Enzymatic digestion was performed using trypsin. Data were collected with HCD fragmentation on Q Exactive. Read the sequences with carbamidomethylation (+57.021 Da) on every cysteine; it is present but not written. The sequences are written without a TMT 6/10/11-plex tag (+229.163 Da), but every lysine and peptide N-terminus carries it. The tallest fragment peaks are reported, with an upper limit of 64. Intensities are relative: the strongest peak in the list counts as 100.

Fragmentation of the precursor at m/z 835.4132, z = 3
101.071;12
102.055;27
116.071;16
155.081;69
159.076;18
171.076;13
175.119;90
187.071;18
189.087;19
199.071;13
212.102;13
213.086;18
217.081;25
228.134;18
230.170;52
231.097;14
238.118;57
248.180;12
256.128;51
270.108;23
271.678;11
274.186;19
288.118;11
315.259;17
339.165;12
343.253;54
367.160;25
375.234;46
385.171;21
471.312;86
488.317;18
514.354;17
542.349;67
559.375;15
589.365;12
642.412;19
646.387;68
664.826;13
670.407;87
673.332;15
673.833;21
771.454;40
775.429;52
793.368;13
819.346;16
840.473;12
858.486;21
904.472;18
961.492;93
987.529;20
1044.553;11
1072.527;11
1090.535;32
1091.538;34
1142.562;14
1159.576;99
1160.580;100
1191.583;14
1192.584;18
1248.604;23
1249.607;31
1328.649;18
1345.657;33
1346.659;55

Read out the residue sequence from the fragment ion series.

The precursor appears at m/z 835.4132 with charge 3+; its neutral mass is 2503.218 Da.

Start at 19.018 (water plus a proton) and follow the y series from the C-terminus:
y1 175.119: +156.101 = R
y2 274.186: +99.067 = V
y3 375.234: +101.048 = T
y4 488.317: +113.083 = L/I
y5 589.365: +101.048 = T
y6 646.387: +57.022 = G
y7 775.429: +129.042 = E
y8 904.472: +129.043 = E
y9 961.492: +57.020 = G
y10 1090.535: +129.043 = E
y11 1191.583: +101.048 = T
y12 1248.604: +57.021 = G
y13 1345.657: +97.053 = P
Difference between MH+ and the last y ion: 1158.57 = a gap of unknown composition

From a start of one proton (1.007), the b ions read from the N-terminal end:
b1 343.253: +342.246 = L/I with the terminal +229.16
b2 471.312: +128.059 = Q
b3 542.349: +71.037 = A
b4 670.407: +128.058 = Q
b5 771.454: +101.047 = T
b6 858.486: +87.032 = S
b7 987.529: +129.043 = E
b8 1044.553: +57.024 = G
b9 1159.576: +115.023 = D

With a calculated mass of 2503.224 Da, LQAQTSEGDPGTEGEEGTITVR is the matched peptide. Caveat: nothing in these steps tells L from I.

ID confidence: 99%
Fragment assignments: 1160.58 (b9+ iso1), 1159.58 (b9+), 961.49 (y9+), 175.12 (y1+), 670.41 (b4+), 471.31 (b2+), 155.08 (int PG), 646.39 (y6+), 542.35 (b3+), 238.12 (int PGT-H2O), 343.25 (b1+), 230.17 (whole tag), 775.43 (y7+), 256.13 (int PGT), 375.23 (y3+), 771.45 (b5+), 1091.54 (y10+ iso1), 1345.66 (y13+), 1090.54 (y10+), 1249.61 (y12+ iso1), 102.06 (imm. E), 217.08 (int SE), 270.11 (int GDP), 1248.60 (y12+), 673.83 (y13++ iso1), 385.17 (int PGTE), 858.49 (b6+), 987.53 (b7+), 642.41 (a4+), 189.09 (int TS), 274.19 (y2+), 213.09 (int DP), 187.07 (int EG), 904.47 (y8+), 1192.58 (y11+ iso1), 159.08 (int GT), 488.32 (y4+), 514.35 (a3+), 315.26 (a1+), 673.33 (y13++), 231.10 (int TE), 1191.58 (y11+), 199.07 (int SE-H2O), 171.08 (int TS-H2O), 840.47 (b6-H2O+), 589.37 (y5+), 101.07 (imm. Q), 1044.55 (b8+), 288.12 (int GTE), 1072.53 (y10-H2O+)